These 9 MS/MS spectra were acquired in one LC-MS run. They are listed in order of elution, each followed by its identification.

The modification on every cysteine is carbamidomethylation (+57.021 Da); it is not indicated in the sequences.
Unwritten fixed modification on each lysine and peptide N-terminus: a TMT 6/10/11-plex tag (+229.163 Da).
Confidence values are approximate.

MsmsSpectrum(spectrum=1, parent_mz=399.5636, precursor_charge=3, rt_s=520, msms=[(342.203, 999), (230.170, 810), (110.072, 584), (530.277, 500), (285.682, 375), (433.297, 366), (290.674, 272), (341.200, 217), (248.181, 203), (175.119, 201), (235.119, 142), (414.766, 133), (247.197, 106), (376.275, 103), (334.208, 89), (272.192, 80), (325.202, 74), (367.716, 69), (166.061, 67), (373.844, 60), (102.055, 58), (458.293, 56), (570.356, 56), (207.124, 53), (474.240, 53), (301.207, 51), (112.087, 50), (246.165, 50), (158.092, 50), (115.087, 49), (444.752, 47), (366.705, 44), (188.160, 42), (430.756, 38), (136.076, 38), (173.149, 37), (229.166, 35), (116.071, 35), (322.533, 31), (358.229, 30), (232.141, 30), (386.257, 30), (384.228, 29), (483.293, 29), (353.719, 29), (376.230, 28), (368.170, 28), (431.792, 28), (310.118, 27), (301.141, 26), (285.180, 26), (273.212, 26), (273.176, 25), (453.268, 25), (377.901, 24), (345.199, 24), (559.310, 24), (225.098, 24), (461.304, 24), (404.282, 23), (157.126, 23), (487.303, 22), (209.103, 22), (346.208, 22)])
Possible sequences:
1) QGDPHGK 0.90
Mass error: -2.1 ppm
Bonds covered: 5 of 6
Stretches of unproven order: G2-D3
Peaks accounted for:
230.170 whole tag
110.072 imm. H
530.277 b3
285.682 y3 2+
433.297 y2
376.275 y1
334.208 y4 2+
570.356 y3
358.229 b1

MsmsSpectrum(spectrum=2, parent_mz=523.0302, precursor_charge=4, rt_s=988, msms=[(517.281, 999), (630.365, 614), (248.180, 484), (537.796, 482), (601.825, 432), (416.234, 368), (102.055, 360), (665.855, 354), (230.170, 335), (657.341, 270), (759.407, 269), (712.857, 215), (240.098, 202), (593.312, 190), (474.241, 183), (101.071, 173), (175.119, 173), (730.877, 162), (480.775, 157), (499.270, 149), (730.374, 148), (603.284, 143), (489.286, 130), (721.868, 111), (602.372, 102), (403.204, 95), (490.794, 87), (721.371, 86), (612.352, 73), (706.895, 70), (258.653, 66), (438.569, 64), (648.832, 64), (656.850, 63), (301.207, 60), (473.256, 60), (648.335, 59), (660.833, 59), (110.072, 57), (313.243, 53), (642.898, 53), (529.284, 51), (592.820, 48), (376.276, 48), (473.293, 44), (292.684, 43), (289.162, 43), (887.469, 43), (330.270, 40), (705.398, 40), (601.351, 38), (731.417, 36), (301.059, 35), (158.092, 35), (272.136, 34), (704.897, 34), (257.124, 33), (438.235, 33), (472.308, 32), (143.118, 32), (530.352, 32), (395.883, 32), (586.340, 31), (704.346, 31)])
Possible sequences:
1) ADTLEQQNKEANNR 0.99
Mass error: -2.3 ppm
Bonds covered: 13 of 13
Stretches of unproven order: none
Peaks accounted for:
517.281 b3
630.365 b4
537.796 y7 2+
601.825 y8 2+
416.234 b2
102.055 imm. E
665.855 y9 2+
230.170 whole tag
657.341 y9-NH3 2+
759.407 b5
593.312 y8-NH3 2+
474.241 y4
101.071 imm. Q
175.119 y1
730.877 y10 2+ iso1
480.775 y6 2+
499.270 b3-H2O
730.374 y10 2+
603.284 y5
489.286 a3
721.868 y10-NH3 2+
602.372 a4
403.204 y3
721.371 y10-H2O 2+
612.352 b4-H2O
656.850 y9-H2O 2+
301.207 b1
529.284 y7-NH3 2+
592.820 y8-H2O 2+
289.162 y2
887.469 b6
601.351 internal-NKE
731.417 a5
158.092 y1-NH3
272.136 y2-NH3
257.124 internal-QQ
472.308 internal-NK

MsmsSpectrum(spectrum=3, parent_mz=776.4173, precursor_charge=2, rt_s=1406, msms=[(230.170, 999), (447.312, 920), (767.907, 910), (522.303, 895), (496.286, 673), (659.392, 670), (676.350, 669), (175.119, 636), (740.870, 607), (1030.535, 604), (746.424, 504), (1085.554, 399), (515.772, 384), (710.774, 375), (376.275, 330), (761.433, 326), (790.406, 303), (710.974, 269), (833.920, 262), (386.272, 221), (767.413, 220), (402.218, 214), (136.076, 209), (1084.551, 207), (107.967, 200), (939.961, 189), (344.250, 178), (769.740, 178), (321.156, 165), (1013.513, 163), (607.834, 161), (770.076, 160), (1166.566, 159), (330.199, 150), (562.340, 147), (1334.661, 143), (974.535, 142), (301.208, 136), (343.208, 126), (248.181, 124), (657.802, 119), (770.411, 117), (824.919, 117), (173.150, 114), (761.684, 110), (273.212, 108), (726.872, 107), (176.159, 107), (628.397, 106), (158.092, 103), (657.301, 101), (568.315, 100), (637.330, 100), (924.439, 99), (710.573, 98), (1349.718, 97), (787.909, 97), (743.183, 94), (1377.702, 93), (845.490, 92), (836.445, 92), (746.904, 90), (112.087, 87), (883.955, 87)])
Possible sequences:
1) RIEASEDIAYR 0.99
Mass error: -3.6 ppm
Bonds covered: 6 of 10
Stretches of unproven order: I2-E3, A4-E6, I8-A9
Peaks accounted for:
230.170 whole tag
767.907 p-NH3 2+
522.303 y4
175.119 y1
1030.535 b7
515.772 b7 2+
386.272 b1
767.413 p-H2O 2+
136.076 imm. Y
321.156 y2-NH3
1013.513 b7-NH3
607.834 b9 2+
1166.566 y10
628.397 b3
158.092 y1-NH3
637.330 y5
924.439 y8
112.087 imm. R-NH3

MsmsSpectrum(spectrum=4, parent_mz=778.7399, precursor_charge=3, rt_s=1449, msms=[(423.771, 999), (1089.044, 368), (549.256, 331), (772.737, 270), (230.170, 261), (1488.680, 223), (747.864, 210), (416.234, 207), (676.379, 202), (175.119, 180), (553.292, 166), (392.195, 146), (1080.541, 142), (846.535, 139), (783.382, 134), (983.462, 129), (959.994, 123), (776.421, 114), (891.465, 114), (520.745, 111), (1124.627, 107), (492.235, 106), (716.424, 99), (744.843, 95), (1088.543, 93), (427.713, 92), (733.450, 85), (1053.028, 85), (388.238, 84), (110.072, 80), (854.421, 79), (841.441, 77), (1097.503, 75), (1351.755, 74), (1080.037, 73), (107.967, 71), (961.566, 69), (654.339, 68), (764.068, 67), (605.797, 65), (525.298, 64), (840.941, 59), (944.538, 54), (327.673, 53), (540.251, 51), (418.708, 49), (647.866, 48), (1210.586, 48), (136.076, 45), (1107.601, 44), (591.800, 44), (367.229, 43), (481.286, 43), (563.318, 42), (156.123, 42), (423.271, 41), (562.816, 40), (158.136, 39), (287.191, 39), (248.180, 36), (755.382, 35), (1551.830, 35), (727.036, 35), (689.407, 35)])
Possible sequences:
1) GEHTEAEGGIYDISNKR 0.99
Mass error: -1.7 ppm
Bonds covered: 14 of 16
Stretches of unproven order: S14-K16
Peaks accounted for:
423.771 y5 2+
549.256 b9 2+
772.737 p-H2O 3+
230.170 whole tag
1488.680 b12
416.234 b2
676.379 y10 2+
175.119 y1
553.292 b3
392.195 b5 2+
846.535 y5
783.382 b5
983.462 b7
959.994 y15 2+
776.421 y12 2+
891.465 y14 2+
520.745 b8 2+
1124.627 y7
492.235 b7 2+
716.424 y4-NH3
744.843 b12 2+
427.713 b6 2+
733.450 y4
388.238 a2
110.072 imm. H
854.421 b6
841.441 y13 2+ iso1
1097.503 b9
1351.755 y10
961.566 y6
654.339 b4
605.797 b10 2+
525.298 a3
840.941 y13 2+
944.538 y6-NH3
327.673 b4 2+
540.251 b9-H2O 2+
418.708 b6-H2O 2+
647.866 y9 2+
1210.586 b10
136.076 imm. Y
1107.601 y7-NH3
367.229 y4 2+
481.286 y6 2+
563.318 y7 2+ iso1
562.816 y7 2+
287.191 b1
755.382 a5
1551.830 y12

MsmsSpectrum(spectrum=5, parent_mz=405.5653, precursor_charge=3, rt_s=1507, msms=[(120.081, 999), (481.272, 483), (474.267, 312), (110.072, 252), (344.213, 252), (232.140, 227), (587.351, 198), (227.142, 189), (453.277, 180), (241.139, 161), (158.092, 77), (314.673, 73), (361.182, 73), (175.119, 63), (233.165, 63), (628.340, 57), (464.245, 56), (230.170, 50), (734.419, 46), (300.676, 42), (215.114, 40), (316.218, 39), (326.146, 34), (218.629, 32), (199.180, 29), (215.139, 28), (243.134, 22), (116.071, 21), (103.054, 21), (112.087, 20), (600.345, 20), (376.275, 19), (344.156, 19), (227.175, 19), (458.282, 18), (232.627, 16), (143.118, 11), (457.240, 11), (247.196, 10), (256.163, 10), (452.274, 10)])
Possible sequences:
1) NHFILEGR 0.99
Mass error: -2.4 ppm
Bonds covered: 7 of 7
Stretches of unproven order: none
Peaks accounted for:
120.081 imm. F
481.272 b2
474.267 y4
110.072 imm. H
344.213 b1
232.140 y2
587.351 y5
453.277 a2
241.139 b2 2+
158.092 y1-NH3
314.673 b3 2+
361.182 y3
175.119 y1
628.340 b3
464.245 b2-NH3
230.170 whole tag
734.419 y6
215.114 y2-NH3
316.218 a1
199.180 internal-IL-CO
215.139 internal-LE-CO
243.134 internal-LE
112.087 imm. R-NH3
600.345 a3
344.156 y3-NH3
227.175 internal-IL
232.627 b2-NH3 2+
457.240 y4-NH3

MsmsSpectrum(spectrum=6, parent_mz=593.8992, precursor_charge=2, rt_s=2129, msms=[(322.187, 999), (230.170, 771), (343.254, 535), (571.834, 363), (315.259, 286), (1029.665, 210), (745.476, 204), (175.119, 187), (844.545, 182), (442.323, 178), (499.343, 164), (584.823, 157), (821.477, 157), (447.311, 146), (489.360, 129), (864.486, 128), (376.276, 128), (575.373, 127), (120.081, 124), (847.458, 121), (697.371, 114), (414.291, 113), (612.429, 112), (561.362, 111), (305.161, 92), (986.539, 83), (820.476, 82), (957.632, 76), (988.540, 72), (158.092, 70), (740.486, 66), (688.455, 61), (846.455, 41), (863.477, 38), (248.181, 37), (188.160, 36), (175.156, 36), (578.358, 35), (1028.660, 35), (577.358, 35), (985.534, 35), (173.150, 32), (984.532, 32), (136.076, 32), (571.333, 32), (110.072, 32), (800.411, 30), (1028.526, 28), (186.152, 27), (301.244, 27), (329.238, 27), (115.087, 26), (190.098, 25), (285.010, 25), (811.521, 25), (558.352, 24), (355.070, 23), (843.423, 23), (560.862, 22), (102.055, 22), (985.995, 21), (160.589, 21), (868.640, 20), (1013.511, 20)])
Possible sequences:
1) LVGIQAK 0.99
Mass error: -1.0 ppm
Bonds covered: 6 of 6
Stretches of unproven order: none
Peaks accounted for:
230.170 whole tag
343.254 b1
315.259 a1
745.476 y5
844.545 y6
442.323 b2
499.343 b3
447.311 y2
376.276 y1
575.373 y3
612.429 b4
740.486 b5
688.455 y4
811.521 b6

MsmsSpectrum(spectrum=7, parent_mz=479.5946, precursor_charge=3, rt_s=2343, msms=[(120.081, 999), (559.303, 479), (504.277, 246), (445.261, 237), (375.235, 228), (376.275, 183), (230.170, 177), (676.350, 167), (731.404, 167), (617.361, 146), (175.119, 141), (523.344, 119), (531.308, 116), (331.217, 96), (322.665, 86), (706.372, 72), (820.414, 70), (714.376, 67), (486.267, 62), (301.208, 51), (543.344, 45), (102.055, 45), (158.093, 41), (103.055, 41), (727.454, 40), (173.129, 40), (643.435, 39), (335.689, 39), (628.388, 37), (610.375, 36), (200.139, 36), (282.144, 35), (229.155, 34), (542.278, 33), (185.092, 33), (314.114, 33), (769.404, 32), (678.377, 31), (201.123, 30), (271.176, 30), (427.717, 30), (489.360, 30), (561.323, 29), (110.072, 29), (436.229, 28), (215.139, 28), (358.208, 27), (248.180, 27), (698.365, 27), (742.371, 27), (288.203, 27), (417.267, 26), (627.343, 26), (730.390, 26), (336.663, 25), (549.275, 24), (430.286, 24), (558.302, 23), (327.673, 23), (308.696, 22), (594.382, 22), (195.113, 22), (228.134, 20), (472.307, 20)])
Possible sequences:
1) TNNFNIESLR 0.99
Mass error: -0.2 ppm
Bonds covered: 9 of 9
Stretches of unproven order: none
Peaks accounted for:
120.081 imm. F
559.303 b3
504.277 y4
445.261 b2
375.235 y3
230.170 whole tag
731.404 y6
617.361 y5
175.119 y1
531.308 a3
331.217 b1
706.372 b4
820.414 b5
714.376 y6-NH3
486.267 y4-H2O
102.055 imm. E
158.093 y1-NH3
173.129 internal-SL-CO
200.139 internal-NI-CO
542.278 b3-NH3
678.377 a4
201.123 internal-SL
271.176 y2-NH3
358.208 y3-NH3
288.203 y2
417.267 a2
228.134 internal-NI

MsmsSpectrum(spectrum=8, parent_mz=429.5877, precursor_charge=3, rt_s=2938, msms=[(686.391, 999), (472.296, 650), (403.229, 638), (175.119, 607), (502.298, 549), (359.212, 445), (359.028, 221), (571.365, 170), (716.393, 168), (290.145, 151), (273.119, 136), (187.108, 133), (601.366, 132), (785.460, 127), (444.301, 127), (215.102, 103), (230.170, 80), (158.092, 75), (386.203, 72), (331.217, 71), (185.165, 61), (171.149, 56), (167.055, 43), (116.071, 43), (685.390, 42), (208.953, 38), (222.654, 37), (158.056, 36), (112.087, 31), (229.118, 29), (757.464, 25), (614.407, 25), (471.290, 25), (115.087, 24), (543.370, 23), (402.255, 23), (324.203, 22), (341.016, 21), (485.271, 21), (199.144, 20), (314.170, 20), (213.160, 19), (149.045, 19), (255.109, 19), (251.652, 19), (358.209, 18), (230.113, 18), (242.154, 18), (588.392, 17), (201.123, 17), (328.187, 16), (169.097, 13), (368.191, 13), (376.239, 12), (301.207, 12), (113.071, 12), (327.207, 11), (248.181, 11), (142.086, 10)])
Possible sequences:
1) EIVDVVLDR 0.99
Mass error: -2.5 ppm
Bonds covered: 8 of 8
Stretches of unproven order: none
Peaks accounted for:
686.391 b4
472.296 b2
403.229 y3
175.119 y1
502.298 y4
359.212 b1
571.365 b3
716.393 y6
290.145 y2
273.119 y2-NH3
187.108 internal-VD-CO
601.366 y5
785.460 b5
444.301 a2
215.102 internal-VD
230.170 whole tag
158.092 y1-NH3
386.203 y3-NH3
331.217 a1
185.165 internal-IV-CO
171.149 internal-VV-CO
112.087 imm. R-NH3
229.118 internal-LD
757.464 a5
543.370 a3
485.271 y4-NH3
199.144 internal-VV
314.170 internal-VDV
213.160 internal-IV
251.652 y4 2+
201.123 internal-LD-CO
328.187 internal-IVD

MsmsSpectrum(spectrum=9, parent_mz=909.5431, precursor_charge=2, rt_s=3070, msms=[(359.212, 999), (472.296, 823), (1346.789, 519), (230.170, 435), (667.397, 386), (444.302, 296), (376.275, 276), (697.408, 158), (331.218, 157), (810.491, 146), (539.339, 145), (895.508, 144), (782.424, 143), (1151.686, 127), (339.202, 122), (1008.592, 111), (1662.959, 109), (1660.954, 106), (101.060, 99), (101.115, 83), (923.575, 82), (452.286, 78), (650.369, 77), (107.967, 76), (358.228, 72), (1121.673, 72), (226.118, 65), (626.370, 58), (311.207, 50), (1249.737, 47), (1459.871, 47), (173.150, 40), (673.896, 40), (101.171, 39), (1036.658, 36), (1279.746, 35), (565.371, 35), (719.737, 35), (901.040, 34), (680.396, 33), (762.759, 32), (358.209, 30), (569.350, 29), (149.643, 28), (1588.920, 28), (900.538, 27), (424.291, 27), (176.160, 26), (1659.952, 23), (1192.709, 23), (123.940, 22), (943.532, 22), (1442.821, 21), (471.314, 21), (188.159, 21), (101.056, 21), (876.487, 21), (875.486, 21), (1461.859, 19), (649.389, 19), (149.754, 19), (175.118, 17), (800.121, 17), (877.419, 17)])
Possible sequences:
1) EIPGAIILDQYK 0.99
Mass error: +0.7 ppm
Bonds covered: 11 of 11
Stretches of unproven order: none
Peaks accounted for:
359.212 b1
472.296 b2
1346.789 y10
230.170 whole tag
667.397 y3
444.302 a2
376.275 y1
697.408 b5
331.218 a1
810.491 b6
539.339 y2
895.508 y5
782.424 y4
1151.686 b9
339.202 internal-IPGA
1008.592 y6
923.575 b7
452.286 internal-PGAII
650.369 y3-NH3
1121.673 y7
226.118 internal-PGA
626.370 b4
1249.737 y9
1459.871 y11
673.896 y10 2+
1036.658 b8
1279.746 b10
565.371 internal-PGAIIL
901.040 p-H2O 2+ iso1
569.350 b3
900.538 p-H2O 2+
1192.709 y8
1442.821 b11
649.389 y3-H2O

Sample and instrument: Origin (species): Eriocheir sinensis. Proteome profiling of the androgenic gland of the Chinese mitten crab, part of a genome project that combined multiple omics to study sexual development. Androgenic gland samples from three crabs were analysed with no experimental groups. Experimental condition: material: androgenic gland. Enzyme: trypsin. The instrument in this experiment was Q Exactive HF; ions were fragmented by HCD.